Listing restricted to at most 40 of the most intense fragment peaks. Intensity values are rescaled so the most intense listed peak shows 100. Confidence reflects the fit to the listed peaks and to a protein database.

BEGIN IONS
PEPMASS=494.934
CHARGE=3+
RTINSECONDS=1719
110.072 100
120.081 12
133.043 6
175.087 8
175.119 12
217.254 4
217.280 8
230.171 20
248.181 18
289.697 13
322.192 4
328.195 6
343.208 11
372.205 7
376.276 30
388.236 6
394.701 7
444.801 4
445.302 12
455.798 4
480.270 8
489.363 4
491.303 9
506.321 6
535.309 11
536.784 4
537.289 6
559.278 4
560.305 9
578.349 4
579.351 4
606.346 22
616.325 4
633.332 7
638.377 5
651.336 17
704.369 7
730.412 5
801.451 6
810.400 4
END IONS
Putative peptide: [+229.1629]-VAC[+57.0215]IGAW[+15.9949]HPAR
Match confidence: 0.90
Elemental formula: C63[13C]4H104N19[15N]O16S
Calculated mass: 1481.7764 Da
Order not fixed by the main ion series: V1-C3, P9-A10
Annotation: 175.119: y1+, 343.208: y3+, 480.270: y4+, 810.400: y7+, 560.305: b3+, 730.412: b5+, 801.451: b6+, 110.072: imm(H), 133.043: imm(C(cam)), 230.171: cleaved tag

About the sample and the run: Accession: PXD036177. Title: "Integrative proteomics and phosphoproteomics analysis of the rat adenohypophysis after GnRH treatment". The sample material stems from Rattus norvegicus. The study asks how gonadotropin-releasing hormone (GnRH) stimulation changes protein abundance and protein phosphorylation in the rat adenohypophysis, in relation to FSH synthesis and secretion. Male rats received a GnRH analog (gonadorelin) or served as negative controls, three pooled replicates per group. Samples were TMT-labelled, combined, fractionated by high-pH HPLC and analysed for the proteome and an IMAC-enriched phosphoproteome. The sample: material: adenohypophysis; multiplexed conditions: negative control and GnRH (gonadorelin) treated. Proteins were cut into peptides with trypsin. Tandem mass spectra were obtained on Q Exactive HF by means of HCD fragmentation.